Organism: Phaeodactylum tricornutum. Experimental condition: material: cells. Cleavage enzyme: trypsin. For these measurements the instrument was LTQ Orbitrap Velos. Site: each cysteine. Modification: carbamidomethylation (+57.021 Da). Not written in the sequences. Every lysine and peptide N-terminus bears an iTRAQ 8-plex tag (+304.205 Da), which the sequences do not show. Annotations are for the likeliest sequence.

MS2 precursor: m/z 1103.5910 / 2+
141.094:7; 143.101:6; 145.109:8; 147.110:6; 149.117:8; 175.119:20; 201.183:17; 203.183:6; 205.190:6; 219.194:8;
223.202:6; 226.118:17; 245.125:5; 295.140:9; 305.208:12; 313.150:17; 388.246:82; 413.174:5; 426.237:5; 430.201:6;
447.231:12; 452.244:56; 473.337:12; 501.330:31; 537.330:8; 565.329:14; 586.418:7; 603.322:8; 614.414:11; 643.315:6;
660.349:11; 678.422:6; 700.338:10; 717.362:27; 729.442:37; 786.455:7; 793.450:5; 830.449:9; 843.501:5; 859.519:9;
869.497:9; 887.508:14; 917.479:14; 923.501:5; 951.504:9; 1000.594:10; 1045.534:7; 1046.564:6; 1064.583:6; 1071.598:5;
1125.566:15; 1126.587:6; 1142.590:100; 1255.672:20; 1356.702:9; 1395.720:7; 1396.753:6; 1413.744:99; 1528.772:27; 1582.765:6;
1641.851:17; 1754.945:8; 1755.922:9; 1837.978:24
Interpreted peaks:
175.119,y_1
447.231,y_4
603.322,y_6
660.349,y_7
717.362,y_8
830.449,y_9
917.479,y_10
1045.534,y_11
1142.590,y_12
1255.672,y_13
1356.702,y_14
1413.744,y_15
1528.772,y_16
1641.851,y_17
1754.945,y_18
452.244,b_1
565.329,b_2
678.422,b_3
793.450,b_4
951.504,b_6
1064.583,b_7
245.125,y_2-NH3
430.201,y_4-NH3
643.315,y_7-NH3
700.338,y_8-NH3
1125.566,y_12-NH3
1395.720,y_15-H2O
501.330,b_2-CH4SO
614.414,b_3-CH4SO
729.442,b_4-CH4SO
887.508,b_6-CH4SO
1000.594,b_7-CH4SO
537.330,a_2
1071.598,precursor-CH4SO(2+)
226.118,internal-PQ
295.140,internal-PQS-H2O
313.150,internal-PQS
426.237,internal-LPQS
Top hit: M(+15.99)LLDGTLPQSIGGGVGQSR
Est. probability: 0.99
Monoisotopic mass: 2205.1730 Da
Intensity explained: 71%
Bonds covered: 15 of 18
Species: Phaeodactylum tricornutum
Stretches of unproven order: G14-V15, G16-S18